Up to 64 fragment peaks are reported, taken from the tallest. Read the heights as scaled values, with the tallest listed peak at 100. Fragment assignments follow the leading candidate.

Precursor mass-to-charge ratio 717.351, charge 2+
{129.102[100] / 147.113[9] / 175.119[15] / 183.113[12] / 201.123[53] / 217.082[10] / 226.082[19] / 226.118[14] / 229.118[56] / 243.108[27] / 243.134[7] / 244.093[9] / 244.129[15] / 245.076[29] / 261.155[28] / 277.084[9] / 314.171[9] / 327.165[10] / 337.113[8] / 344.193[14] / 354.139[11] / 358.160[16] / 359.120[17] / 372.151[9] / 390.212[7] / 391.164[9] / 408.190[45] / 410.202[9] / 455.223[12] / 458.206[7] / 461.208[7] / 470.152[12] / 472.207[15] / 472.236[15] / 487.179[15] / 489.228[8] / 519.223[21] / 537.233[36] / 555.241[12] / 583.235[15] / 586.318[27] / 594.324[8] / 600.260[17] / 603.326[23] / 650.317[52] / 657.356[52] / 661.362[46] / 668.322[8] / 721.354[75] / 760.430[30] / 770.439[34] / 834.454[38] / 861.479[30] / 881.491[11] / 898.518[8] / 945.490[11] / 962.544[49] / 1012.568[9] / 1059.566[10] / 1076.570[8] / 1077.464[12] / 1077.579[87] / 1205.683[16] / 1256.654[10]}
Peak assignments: 129.102: y1-H2O, 147.113: y1, 201.123: a2, 229.118: b2, 244.129: y2-NH3, 261.155: y2, 314.171: int. ALE, 344.193: y3-CH4SO, 354.139: int. ENQ-H2O, 358.160: b3, 359.120: int. DEN, 372.151: int. ENQ, 391.164: y3-NH3, 408.190: y3, 461.208: int. ALEM[+15.9949], 472.207: b4, 487.179: int. DENQ, 519.223: y4-H2O, 537.233: y4, 583.235: b5-NH3, 586.318: y5-CH4SO, 600.260: b5, 650.317: y5, 657.356: y6-CH4SO, 721.354: y6, 770.439: y7-CH4SO
Putative IDs:
- IDENQLALEM[+15.9949]NK - almost certain, 99%
Explained intensity: 53%
Bond coverage: 10 of 11
Protein: Neprilysin (MME, P08473)
Protein positions: 264-275
Order not fixed by the main ion series: I1-D2

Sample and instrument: The sample was taken from Homo sapiens. The method of fragmentation was HCD.